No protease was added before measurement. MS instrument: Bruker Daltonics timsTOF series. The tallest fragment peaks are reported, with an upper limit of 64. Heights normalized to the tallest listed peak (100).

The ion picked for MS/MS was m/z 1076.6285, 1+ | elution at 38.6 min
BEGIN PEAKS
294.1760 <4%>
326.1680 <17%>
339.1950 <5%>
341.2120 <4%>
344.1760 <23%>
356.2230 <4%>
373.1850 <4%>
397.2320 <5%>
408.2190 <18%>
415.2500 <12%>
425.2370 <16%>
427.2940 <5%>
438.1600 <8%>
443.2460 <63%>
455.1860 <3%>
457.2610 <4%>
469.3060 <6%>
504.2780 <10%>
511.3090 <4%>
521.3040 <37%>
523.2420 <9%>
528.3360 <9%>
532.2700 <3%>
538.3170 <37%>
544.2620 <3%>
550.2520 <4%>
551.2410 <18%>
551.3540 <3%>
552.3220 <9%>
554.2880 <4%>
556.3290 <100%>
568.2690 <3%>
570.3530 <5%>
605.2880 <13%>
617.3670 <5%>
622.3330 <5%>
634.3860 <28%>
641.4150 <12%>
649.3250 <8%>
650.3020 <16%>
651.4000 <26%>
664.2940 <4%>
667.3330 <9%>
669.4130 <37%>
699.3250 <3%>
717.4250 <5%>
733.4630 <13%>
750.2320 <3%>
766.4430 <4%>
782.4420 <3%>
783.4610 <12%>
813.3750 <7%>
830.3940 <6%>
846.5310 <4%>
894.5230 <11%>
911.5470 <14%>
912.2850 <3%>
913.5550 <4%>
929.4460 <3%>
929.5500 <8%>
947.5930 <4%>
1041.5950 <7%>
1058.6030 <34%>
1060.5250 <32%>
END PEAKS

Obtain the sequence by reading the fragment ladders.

Precursor: m/z 1076.6285; charge: 1+; neutral mass: 1075.621 Da.

y series, C-terminal end first, starting from the mass of water plus a proton (19.018):
y2 294.1760: +275.1582 = a gap (could be F + K, in either order)
y3 408.2190: +114.0430 = N
y4 521.3040: +113.0850 = L/I
y5 634.3860: +113.0820 = L/I
y6 733.4630: +99.0770 = V
y7 846.5310: +113.0680 = L/I
y8 947.5930: +101.0620 = T
From: last y ion; to: whole peptide (MH+); difference: 129.04 = E

b series, N-terminal residue first, counted from a proton (1.007):
b? 344.1760: +343.1687 = an open gap
b? 443.2460: +99.0700 = V
b? 556.3290: +113.0830 = L/I
b? 669.4130: +113.0840 = L/I
b? 783.4610: +114.0480 = N
b? 911.5470: +128.0860 = K
End of the b ladder to MH+ - H2O: 147.07 = F

Record: peptide ETIVIINKF, matched; mass 1075.628 Da, calculated. Telling L from I takes more than these masses.

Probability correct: 99%
Peak assignments:
294.1760,y2
341.2120,int. IIN
344.1760,b3
356.2230,int. INK
408.2190,y3
415.2500,a4
425.2370,b4-H2O
427.2940,int. TIVI
443.2460,b4
469.3060,int. IINK
504.2780,y4-NH3
521.3040,y4
528.3360,a5
538.3170,b5-H2O
556.3290,b5
617.3670,y5-NH3
634.3860,y5
641.4150,a6
651.4000,b6-H2O
669.4130,b6
733.4630,y6
766.4430,b7-NH3
783.4610,b7
846.5310,y7
894.5230,b8-NH3
911.5470,b8
947.5930,y8
1058.6030,p-H2O